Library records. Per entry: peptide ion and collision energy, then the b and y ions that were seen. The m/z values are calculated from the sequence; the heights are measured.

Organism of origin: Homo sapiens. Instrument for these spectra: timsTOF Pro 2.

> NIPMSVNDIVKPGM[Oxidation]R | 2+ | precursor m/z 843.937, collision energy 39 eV
[476.229,100] (y4) / [604.324,50] (y5) / [703.392,69] (y6) / [756.371,9] (b7) / [816.476,26] (y7) / [984.482,11] (b9) / [1045.546,10] (y9) / [1231.646,37] (y11) / [1459.740,9] (y13)

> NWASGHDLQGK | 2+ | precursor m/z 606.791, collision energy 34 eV
[332.193,51] (y3) / [372.167,49] (b3) / [445.277,62] (y4) / [560.304,55] (y5) / [841.416,21] (y8) / [912.453,100] (y9)

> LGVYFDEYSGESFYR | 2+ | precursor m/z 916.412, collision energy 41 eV
[270.181,99] (b3) / [338.182,87] (y2) / [433.245,73] (b4) / [485.251,83] (y3) / [572.283,34] (y4) / [695.340,61] (b6) / [701.325,36] (y5) / [758.347,66] (y6) / [824.383,63] (b7) / [845.379,37] (y7)
[987.446,56] (b8) / [1008.442,63] (y8) / [1074.478,50] (b9) / [1137.485,43] (y9) / [1252.512,100] (y10) / [1260.542,19] (b11) / [1399.580,69] (y11) / [1562.643,67] (y12)

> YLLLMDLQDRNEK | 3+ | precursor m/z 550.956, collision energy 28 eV
[277.155,19] (b2) / [390.198,10] (y3) / [390.239,24] (b3) / [395.196,20] (y6^2) / [451.738,19] (y7^2) / [509.252,21] (y8^2) / [546.299,21] (y4) / [574.772,100] (y9^2) / [631.314,28] (y10^2) / [631.334,17] (b10^2)
[661.326,31] (y5) / [687.856,50] (y11^2) / [688.356,19] (b11^2) / [744.398,24] (y12^2) / [749.390,11] (b6) / [789.385,29] (y6) / [902.469,4] (y7) / [1017.496,13] (y8) / [1148.536,14] (y9) / [1261.620,5] (y10)
[1261.661,19] (b10)